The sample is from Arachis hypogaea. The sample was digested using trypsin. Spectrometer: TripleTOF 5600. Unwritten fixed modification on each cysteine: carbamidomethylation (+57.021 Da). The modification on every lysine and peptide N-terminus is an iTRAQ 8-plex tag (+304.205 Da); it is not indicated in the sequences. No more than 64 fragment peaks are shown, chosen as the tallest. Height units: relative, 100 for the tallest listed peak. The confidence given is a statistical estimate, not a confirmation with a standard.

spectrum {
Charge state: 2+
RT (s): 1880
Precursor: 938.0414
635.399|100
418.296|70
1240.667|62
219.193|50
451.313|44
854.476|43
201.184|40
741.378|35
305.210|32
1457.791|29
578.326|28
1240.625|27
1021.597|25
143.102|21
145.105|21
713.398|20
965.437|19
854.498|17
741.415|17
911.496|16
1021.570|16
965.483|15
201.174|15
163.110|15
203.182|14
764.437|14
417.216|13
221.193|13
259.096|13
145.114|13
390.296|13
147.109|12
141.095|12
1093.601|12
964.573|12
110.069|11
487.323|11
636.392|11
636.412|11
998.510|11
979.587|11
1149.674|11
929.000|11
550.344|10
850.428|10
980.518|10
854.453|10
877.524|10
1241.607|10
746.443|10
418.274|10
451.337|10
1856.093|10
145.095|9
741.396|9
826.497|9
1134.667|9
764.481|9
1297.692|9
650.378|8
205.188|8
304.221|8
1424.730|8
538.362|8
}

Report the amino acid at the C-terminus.
Lysine [K].

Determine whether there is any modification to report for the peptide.
None to report.

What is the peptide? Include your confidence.
LCYIGSLEPSK
ID confidence: almost certain
Also possible: none close

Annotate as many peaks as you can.
305.21,intact tag
390.30,a1
418.30,b1
451.31,y1
578.33,b2
635.40,y3
713.40,a3
741.40,b3
746.44,y4-H2O
764.44,y4
854.48,b4
877.52,y5
911.50,b5
964.57,y6
980.52,b6-H2O
998.51,b6
1021.57,y7
1093.60,b7-H2O
1134.67,y8
1240.67,b8
1424.73,b10

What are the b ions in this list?
b1, b2, b3, b4, b5, b6, b8 and b10.

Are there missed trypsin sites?
No site was missed.